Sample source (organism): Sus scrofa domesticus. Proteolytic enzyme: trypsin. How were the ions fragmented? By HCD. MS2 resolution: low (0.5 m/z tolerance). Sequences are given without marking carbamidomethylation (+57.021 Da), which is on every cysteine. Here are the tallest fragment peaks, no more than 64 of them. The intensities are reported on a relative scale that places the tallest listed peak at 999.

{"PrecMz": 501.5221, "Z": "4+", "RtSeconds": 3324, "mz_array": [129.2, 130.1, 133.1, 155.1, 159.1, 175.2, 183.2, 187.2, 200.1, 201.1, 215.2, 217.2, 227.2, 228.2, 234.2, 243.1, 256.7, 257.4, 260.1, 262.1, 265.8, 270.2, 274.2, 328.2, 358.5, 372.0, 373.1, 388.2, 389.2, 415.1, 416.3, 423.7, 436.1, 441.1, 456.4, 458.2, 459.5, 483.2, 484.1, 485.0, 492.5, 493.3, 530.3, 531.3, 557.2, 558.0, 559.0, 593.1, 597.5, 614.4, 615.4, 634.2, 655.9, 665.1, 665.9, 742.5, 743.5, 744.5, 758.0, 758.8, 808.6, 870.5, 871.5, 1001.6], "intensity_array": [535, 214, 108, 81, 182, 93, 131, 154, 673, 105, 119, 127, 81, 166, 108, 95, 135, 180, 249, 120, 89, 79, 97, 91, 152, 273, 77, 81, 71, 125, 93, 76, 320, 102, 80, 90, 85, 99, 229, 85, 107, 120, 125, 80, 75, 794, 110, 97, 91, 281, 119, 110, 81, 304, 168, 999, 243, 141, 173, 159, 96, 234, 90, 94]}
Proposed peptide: NLCTWTILMKPDQKVR (99%)
Mods: only the fixed ones; Elemental formula: C88H147N25O24S2; Monoisotopic mass: 2002.0492 Da; Share of listed intensity explained: 46%; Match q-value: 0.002; Measured neutral mass: 2002.059 Da
Identified fragments: 742.5 (y(6)); 558.0 (y(9)++); 200.1 (a(2)); 436.1 (y(7)++); 665.1 (y(11)++); 614.4 (y(10)++); 743.5 (y(6) isotope); 870.5 (y(7)); 159.1 (imm. W); 758.0 (y(12)++); 228.2 (b(2)); 530.3 (y(4)); 274.2 (y(2)); 808.6 (y(13)++); 1001.6 (y(8)); 175.2 (y(1)); 265.8 (y(4)++); 388.2 (b(3))